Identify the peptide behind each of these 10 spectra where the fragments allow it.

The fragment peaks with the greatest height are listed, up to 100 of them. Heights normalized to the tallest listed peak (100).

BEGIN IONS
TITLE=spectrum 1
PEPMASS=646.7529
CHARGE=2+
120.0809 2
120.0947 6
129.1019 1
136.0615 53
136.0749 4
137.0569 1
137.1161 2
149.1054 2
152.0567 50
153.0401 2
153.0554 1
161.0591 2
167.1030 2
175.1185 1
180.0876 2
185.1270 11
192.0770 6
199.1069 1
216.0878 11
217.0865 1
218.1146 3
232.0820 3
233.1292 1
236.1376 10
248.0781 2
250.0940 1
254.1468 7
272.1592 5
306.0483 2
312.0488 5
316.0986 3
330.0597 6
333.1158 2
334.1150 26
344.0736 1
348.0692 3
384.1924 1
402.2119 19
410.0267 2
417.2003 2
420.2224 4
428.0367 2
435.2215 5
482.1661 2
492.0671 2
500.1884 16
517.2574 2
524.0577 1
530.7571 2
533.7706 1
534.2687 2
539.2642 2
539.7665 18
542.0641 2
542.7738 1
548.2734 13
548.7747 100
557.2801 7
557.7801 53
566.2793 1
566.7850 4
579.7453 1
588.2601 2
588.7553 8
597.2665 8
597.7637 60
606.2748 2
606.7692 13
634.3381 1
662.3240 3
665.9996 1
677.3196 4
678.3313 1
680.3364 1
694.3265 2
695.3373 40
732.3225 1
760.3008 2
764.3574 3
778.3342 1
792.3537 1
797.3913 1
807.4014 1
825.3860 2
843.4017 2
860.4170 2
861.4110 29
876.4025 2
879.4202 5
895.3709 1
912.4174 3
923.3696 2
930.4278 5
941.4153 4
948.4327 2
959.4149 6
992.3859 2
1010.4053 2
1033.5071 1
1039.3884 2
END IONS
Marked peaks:
immonium Y	136.07
y1+	185.13
b2-H3PO4+	236.14
y2-H2O+	254.15
y2+	272.16
b2+	334.12
y3+	435.22
b4-H3PO4+	500.19
precursor-H3PO4++	597.76
y5+	695.34
b6-H3PO4+	760.30
y6-H3PO4+	764.36
y7-H3PO4+	861.41
b7-H3PO4+	923.37
b8-H3PO4+	1010.41
Putative peptide: R[+10.0083]S[+79.9663]PS[+79.9663]PYYSR[+10.0083]
Confidence: 98%
Formula: C37[13C]12H75N7[15N]8O21P2; Share of listed intensity explained: 30%; Backbone bonds with an ion: 5 of 8

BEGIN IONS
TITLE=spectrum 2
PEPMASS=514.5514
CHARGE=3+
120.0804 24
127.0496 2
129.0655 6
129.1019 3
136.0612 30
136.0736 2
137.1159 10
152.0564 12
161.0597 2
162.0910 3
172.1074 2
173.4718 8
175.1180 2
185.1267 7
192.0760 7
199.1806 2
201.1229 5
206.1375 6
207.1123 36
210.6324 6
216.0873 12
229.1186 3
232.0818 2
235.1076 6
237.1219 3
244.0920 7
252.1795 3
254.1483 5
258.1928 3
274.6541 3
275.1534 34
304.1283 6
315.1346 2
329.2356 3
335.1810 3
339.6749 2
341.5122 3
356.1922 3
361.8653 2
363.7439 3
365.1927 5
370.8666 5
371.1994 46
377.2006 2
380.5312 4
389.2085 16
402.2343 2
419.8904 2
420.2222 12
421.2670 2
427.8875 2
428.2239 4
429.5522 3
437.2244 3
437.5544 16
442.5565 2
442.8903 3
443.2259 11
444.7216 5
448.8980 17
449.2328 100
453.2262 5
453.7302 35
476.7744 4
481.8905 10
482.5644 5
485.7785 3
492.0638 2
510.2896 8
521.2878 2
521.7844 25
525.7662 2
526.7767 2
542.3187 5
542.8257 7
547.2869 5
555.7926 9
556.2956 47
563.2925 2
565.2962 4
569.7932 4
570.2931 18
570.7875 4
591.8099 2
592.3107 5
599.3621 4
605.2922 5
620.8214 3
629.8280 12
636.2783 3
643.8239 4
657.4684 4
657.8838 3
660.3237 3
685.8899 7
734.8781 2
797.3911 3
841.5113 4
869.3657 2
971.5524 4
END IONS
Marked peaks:
immonium F	120.08
y1+	185.13
a2+	207.11
y3-H3PO4++	210.63
b2+	235.11
y2-H3PO4+	254.15
y4-H3PO4++	275.15
b3-H3PO4+	304.13
y4-H2O++	315.13
y5-H3PO4++	339.67
y6-H3PO4++	389.21
y7-H3PO4++	453.73
precursor-H3PO4+++	481.89
y8-H3PO4++	521.78
y8++	570.79
y9-H3PO4++	605.29
b7-H3PO4+	797.39
Putative peptide: SFS[+79.9663]K[+8.0142]EVEER[+10.0083]S[+79.9663]R[+10.0083]
Confidence: 85%
Alternatives: S[+79.9663]FSK[+8.0142]EVEER[+10.0083]S[+79.9663]R[+10.0083] (confidence 15%)
Same sequence; the site is what is uncertain.
Formula: C38[13C]18H94N8[15N]10O27P2; Share of listed intensity explained: 27%; Backbone bonds with an ion: 3 of 10; Protein: Eukaryotic translation initiation factor 4 gamma 1 (EIF4G1, Q04637)

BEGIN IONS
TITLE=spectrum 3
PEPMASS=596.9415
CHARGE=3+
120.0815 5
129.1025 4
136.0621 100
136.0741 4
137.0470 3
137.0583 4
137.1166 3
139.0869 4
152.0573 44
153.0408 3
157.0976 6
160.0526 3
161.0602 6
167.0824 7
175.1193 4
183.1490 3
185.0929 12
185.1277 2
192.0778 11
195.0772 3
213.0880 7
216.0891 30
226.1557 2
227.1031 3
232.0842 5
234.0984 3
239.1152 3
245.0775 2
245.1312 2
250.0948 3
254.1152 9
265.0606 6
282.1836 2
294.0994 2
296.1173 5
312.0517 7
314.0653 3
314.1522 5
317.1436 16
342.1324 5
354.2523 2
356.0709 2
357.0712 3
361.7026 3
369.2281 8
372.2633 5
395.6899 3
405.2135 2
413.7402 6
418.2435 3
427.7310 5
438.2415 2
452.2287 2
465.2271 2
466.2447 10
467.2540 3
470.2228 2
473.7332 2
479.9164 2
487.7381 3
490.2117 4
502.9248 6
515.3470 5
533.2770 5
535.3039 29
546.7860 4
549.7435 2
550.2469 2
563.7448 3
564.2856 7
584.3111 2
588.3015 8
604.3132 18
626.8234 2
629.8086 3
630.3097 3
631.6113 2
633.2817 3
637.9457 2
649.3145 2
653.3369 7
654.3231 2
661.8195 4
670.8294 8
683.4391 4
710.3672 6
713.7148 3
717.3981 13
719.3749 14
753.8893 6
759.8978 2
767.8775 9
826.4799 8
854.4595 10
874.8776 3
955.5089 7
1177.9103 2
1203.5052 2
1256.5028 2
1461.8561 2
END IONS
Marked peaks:
immonium F	120.08
immonium Y	136.07
a2+	157.10
b2-H2O+	167.08
b2+	185.09
y1+	185.13
b3-H3PO4+	254.12
y3+	405.21
y7++	427.73
y12+++	479.92
b9-H3PO4++	487.74
y4+	533.28
y9++	546.79
precursor-H3PO4+++	564.29
y10-H2O++	588.30
y5+	604.31
y12-H2O++	710.37
y6+	717.40
y12++	719.37
y7+	854.46
y8+	955.51
Putative peptide: SPS[+79.9663]PFTHTHLAQGYR[+10.0083]
Confidence: 60%
Alternatives: S[+79.9663]PSPFTHTHLAQGYR[+10.0083] (confidence 35%)
Same sequence; the site is what is uncertain.
Protein: Breast cancer type 1 susceptibility protein (BRCA1, P38398)

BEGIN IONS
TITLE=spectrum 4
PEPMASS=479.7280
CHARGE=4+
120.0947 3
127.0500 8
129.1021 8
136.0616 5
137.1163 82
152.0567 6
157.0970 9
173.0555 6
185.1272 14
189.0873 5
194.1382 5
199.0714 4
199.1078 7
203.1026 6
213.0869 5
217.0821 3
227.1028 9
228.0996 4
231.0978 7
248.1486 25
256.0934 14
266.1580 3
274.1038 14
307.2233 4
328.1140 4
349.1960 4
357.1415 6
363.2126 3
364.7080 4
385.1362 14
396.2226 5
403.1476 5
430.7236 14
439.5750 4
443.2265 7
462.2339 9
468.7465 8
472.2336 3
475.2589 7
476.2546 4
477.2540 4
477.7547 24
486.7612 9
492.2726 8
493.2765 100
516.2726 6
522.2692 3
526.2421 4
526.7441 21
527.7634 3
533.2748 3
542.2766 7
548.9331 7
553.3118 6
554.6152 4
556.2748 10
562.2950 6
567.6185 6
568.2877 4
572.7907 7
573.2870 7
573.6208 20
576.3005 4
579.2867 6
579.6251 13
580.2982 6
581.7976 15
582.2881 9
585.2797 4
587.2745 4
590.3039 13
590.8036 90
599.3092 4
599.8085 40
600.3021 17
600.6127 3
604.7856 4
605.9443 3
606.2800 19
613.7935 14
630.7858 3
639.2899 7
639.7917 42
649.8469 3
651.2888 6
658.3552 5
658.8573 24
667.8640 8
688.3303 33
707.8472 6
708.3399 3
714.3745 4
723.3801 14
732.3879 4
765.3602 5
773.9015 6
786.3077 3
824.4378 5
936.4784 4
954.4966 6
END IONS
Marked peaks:
a2+	129.10
b2+	157.10
y1+	185.13
internal GDT-H2O	256.09
internal GDT	274.10
internal EK[+8.0142]P	363.21
y6-H3PO4++	364.71
y3+	396.22
internal GDTE	403.15
y11+++	472.23
y4-H2O+	475.26
y4-NH3+	476.25
y8-H3PO4++	477.75
y4+	493.28
y8++	526.74
y9-H3PO4++	542.28
y13+++	548.93
y5-H3PO4+	562.30
y14+++	587.27
y10-H3PO4++	590.80
y15+++	606.28
y10-H2O++	630.79
y10++	639.79
y11-H3PO4++	658.86
y11++	707.85
y11++ 13C	708.34
y12-H3PO4++	723.38
y13-H3PO4++	773.90
internal PEPER[+10.0083]S[+79.9663]	786.31
y8-H3PO4+	954.50
Putative peptide: VGDTEK[+8.0142]PEPER[+10.0083]S[+79.9663]PPNR[+10.0083]
Confidence: 99%
Formula: C57[13C]18H123N14[15N]10O31P; Share of listed intensity explained: 44%; Backbone bonds with an ion: 9 of 15; Protein: Splicing factor C9orf78 (C9orf78, Q9NZ63)

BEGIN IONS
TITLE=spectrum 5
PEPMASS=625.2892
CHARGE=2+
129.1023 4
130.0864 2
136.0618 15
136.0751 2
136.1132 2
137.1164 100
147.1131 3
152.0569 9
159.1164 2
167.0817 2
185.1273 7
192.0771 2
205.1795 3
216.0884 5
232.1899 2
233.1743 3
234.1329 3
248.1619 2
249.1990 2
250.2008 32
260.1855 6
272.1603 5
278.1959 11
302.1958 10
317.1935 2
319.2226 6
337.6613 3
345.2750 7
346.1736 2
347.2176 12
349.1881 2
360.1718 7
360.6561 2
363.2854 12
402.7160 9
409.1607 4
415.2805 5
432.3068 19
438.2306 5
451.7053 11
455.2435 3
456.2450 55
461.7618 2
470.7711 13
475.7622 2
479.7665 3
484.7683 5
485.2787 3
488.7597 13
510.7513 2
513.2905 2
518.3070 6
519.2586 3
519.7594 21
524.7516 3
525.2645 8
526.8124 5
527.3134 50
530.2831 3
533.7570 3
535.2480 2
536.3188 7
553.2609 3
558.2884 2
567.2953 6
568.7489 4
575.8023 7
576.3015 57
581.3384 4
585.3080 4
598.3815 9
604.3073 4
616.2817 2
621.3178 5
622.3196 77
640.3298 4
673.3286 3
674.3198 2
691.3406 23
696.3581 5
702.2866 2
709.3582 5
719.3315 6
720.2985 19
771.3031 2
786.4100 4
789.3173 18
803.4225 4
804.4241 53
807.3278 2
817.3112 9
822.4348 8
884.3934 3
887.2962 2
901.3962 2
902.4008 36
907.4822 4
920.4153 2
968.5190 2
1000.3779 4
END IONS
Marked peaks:
y1+	185.13
b2-H2O+	232.19
b2-NH3+	233.17
b2+	250.20
y2+	272.16
b3-H2O+	345.28
y6++	360.66
b3+	363.29
b4-H3PO4+	432.31
y4-H2O+	438.23
y8-H3PO4++	451.71
y4+	456.25
y9-H3PO4++	519.76
y5-H3PO4+	525.26
b4+	530.28
y9++	568.75
precursor-H3PO4++	576.30
precursor-H2O++	616.28
y6-H3PO4+	622.32
b6-H3PO4+	696.36
y6-H2O+	702.29
y6+	720.30
y7-H3PO4+	789.32
y7+	887.30
y8-H3PO4+	902.40
y8+	1000.38
Putative peptide: LK[+8.0142]LS[+79.9663]PS[+79.9663]PSSR[+10.0083]
Confidence: 99%
Formula: C34[13C]12H84N8[15N]6O21P2; Share of listed intensity explained: 43%; Backbone bonds with an ion: 7 of 9

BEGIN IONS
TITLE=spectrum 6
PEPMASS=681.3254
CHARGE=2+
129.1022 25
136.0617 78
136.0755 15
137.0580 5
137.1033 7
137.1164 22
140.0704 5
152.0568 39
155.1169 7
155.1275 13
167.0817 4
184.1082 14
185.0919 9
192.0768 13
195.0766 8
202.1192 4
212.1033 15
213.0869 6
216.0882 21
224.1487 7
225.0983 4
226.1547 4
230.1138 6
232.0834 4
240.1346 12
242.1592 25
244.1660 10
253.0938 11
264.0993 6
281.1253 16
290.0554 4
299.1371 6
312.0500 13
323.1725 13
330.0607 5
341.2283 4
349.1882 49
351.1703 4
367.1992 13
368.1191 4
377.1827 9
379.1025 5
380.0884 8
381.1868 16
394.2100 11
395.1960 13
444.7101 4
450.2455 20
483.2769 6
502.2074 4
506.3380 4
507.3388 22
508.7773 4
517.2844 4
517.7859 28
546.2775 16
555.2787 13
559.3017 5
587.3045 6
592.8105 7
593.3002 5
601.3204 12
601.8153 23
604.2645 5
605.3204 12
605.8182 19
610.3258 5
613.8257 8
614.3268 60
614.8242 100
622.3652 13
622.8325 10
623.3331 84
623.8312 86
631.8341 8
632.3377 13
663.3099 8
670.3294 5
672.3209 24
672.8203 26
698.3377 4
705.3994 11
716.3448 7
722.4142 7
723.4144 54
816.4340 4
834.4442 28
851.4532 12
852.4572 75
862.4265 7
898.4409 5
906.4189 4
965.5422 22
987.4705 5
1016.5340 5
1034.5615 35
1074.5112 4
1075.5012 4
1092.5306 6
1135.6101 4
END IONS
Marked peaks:
y1-H2O+	137.12
y1+	155.13
a2+	202.12
b2-H2O+	212.10
b2-NH3+	213.09
y2-H2O+	224.15
b2+	230.11
y2+	242.16
b3-H3PO4+	299.14
y3+	341.23
b3-H2O+	379.10
b3-NH3+	380.09
y8++	483.28
b8-H2O++	502.21
y4+	507.34
y9-H3PO4++	517.79
b10-H3PO4++	555.28
b10++	604.26
y5+	622.37
precursor-H3PO4++	632.34
precursor-H2O++	672.32
precursor-NH3++	672.82
y6-H2O+	705.40
y6+	723.41
y7-H2O+	834.44
y7+	852.46
y8+	965.54
y9-H3PO4+	1034.56
y10-H3PO4+	1135.61
Putative peptide: QTS[+79.9663]IETDR[+10.0083]VSK[+8.0142]
Confidence: 99%
Formula: C39[13C]12H91N10[15N]6O24P; Share of listed intensity explained: 32%; Backbone bonds with an ion: 9 of 10; Protein: Rab5 GDP/GTP exchange factor (RABGEF1, Q9UJ41)

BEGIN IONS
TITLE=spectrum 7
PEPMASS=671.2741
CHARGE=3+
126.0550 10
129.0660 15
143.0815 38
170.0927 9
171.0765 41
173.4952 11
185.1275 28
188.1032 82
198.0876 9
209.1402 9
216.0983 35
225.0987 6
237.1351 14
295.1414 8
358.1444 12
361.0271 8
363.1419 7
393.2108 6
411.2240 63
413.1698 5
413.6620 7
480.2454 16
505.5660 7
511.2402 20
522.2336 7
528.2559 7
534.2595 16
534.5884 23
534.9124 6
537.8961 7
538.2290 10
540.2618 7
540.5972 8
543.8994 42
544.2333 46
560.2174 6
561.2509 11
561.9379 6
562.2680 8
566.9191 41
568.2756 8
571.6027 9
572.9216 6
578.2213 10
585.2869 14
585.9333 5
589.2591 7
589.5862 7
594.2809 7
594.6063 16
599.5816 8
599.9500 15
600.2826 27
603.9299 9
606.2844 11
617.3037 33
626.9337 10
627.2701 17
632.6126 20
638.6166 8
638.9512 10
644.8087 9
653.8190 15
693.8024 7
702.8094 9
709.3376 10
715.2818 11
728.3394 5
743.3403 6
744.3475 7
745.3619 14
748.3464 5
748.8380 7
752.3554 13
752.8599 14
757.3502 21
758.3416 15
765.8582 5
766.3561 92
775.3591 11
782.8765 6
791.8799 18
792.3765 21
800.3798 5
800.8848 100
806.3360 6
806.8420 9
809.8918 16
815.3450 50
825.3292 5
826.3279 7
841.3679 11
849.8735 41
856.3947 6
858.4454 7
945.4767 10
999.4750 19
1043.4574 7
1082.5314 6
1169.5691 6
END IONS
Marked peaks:
y1+	185.13
a2+	188.10
b2-H2O+	198.09
b2+	216.10
b3-H2O+	295.14
y5++	358.14
y3-H2O+	393.21
y3+	411.22
y6-H2O++	413.17
y6-NH3++	413.66
y4-H3PO4+	480.25
y8++	522.23
y4-H2O+	560.22
y4+	578.22
y10-H3PO4++	585.29
y14+++	599.58
b11-H3PO4++	600.28
y5-H3PO4+	617.30
precursor-H3PO4+++	638.62
precursor-H3PO4+++ 13C	638.95
y11-H3PO4++	653.82
y11-H2O++	693.80
y11++	702.81
y5+	715.28
y6-H3PO4+	745.36
y6-H2O+	825.33
y14-H3PO4++	849.87
y7-H3PO4+	858.45
y8-H3PO4+	945.48
y8+	1043.46
y9-H3PO4+	1082.53
y10-H3PO4+	1169.57
Putative peptide: NTPS[+79.9663]QHSHSIQHS[+79.9663]PER[+10.0083]
Confidence: 80%
Alternatives: NT[+79.9663]PSQHSHSIQHS[+79.9663]PER[+10.0083] (confidence 20%)
Same sequence; the site is what is uncertain.
Protein: Bcl-2-associated transcription factor 1 (BCLAF1, Q9NYF8)

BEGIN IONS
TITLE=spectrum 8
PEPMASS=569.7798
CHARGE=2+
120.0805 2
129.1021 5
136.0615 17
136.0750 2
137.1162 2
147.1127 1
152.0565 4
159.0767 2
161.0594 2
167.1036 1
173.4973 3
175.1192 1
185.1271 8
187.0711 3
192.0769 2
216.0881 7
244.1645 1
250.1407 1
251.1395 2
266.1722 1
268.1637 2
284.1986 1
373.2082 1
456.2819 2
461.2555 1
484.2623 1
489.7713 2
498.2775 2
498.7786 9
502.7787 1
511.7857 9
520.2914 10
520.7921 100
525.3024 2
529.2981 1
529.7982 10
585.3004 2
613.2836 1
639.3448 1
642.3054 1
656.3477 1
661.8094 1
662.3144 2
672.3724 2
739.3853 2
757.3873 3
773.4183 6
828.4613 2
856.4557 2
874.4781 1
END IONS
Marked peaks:
immonium F	120.08
y1+	185.13
b2-NH3+	251.14
b2+	268.16
y2+	284.20
y4+	456.28
b4-H2O+	498.28
precursor-H3PO4++	520.79
y5-H3PO4+	525.30
b5-H3PO4+	585.30
b6-H3PO4+	656.35
y6-H3PO4+	672.37
b7-H3PO4+	757.39
y7-H3PO4+	773.42
b8-H3PO4+	856.46
Putative peptide: TR[+10.0083]TFS[+79.9663]ATVR[+10.0083]
Confidence: 95%
Formula: C32[13C]12H76N7[15N]8O17P; Share of listed intensity explained: 55%; Backbone bonds with an ion: 4 of 8; Protein: Calcium-regulated heat-stable protein 1 (CARHSP1, Q9Y2V2)

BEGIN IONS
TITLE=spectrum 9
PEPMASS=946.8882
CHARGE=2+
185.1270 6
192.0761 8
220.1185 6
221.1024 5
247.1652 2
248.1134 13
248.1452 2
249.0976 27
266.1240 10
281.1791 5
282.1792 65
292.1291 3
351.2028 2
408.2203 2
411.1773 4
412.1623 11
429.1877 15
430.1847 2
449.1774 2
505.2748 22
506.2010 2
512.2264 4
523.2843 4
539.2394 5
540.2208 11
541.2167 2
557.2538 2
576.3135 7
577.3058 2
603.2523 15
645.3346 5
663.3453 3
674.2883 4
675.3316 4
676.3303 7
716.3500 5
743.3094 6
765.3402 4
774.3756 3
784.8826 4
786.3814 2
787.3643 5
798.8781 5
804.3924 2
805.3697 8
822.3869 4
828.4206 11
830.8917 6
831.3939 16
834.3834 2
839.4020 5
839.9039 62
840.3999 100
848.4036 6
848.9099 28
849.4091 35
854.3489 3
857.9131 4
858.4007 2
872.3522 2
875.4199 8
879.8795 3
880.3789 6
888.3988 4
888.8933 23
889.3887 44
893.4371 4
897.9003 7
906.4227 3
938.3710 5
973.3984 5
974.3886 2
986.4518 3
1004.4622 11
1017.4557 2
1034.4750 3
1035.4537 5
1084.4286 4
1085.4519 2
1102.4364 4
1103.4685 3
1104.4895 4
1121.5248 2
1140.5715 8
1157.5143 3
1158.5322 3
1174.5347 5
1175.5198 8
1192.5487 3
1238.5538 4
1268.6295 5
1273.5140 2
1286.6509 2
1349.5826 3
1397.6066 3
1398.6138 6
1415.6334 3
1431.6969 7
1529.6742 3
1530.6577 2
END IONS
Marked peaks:
y1+	185.13
b2-H2O+	248.11
b2-NH3+	249.10
b2+	266.12
y2+	282.18
y3-H3PO4+	351.20
y4-H3PO4+	408.22
b3-H2O+	411.18
b3-NH3+	412.16
b3+	429.19
b3+ 13C	430.18
y3+	449.18
y5-H3PO4+	505.27
y4+	506.20
b4-H2O+	539.24
b4-NH3+	540.22
b4-NH3+ 13C	541.22
y6-H3PO4+	576.31
y5+	603.25
y6+	674.29
b5-NH3+	676.33
y7-H3PO4+	743.31
y13-H3PO4++	765.34
b6-H2O+	804.39
b6-NH3+	805.37
y8-H3PO4+	872.35
precursor-H3PO4++	897.90
b7-NH3+	906.42
precursor-NH3++	938.37
y9-H3PO4+	973.40
y9-H3PO4+ 13C	974.39
b8-H2O+	1034.48
b8-NH3+	1035.45
y10-H3PO4+	1102.44
b10-H3PO4+	1192.55
y11-H3PO4+	1238.55
y13-H3PO4+	1529.67
y13-H3PO4+ 13C	1530.66
Putative peptide: QHYQK[+8.0142]ETES[+79.9663]APGS[+79.9663]PR[+10.0083]
Confidence: 95%
Formula: C60[13C]12H113N17[15N]6O32P2; Share of listed intensity explained: 36%; Backbone bonds with an ion: 8 of 14; Protein: La-related protein 1 (LARP1, Q6PKG0)

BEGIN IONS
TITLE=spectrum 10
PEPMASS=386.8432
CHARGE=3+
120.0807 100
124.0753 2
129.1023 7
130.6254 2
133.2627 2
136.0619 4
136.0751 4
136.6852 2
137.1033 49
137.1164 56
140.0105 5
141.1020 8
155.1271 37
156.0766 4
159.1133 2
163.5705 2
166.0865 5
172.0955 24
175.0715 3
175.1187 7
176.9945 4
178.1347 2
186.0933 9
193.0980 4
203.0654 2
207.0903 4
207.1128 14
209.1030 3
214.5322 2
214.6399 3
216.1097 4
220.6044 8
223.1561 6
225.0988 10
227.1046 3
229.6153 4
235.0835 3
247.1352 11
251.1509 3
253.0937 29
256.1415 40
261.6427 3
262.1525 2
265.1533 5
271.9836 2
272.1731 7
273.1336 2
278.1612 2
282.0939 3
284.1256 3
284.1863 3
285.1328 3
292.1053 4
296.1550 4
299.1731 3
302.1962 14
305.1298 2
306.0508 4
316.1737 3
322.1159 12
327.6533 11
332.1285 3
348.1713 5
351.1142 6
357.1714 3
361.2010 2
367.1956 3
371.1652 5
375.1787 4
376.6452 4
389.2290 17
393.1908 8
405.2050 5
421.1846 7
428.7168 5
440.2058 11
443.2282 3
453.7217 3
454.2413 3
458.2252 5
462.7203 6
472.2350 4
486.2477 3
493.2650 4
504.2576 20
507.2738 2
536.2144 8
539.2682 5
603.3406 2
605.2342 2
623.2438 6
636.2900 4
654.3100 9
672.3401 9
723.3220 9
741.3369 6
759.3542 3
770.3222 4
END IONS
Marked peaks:
immonium F	120.08
y1-H2O+	137.12
y1+	155.13
b4-H3PO4++	229.62
y2-H2O+	284.19
y2+	302.20
a3+	361.20
b6-H2O++	376.65
y3+	389.23
y7-H3PO4++	405.21
b8-H3PO4++	453.72
b4-H3PO4+	458.23
y8-H3PO4++	462.72
y4-H2O+	486.25
y4+	504.26
y5+	603.34
b7-H3PO4+	759.35
Putative peptide: K[+8.0142]DHS[+79.9663]VDSFK[+8.0142]
Confidence: 99%
Formula: C34[13C]12H72N9[15N]4O19P; Share of listed intensity explained: 36%; Backbone bonds with an ion: 5 of 8; Protein: WASH complex subunit 2A (WASHC2A, Q641Q2)

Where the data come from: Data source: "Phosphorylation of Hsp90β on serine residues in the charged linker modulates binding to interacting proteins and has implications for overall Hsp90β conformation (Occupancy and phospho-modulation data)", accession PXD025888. Biological source: Homo sapiens. The data come from Orbitrap Fusion.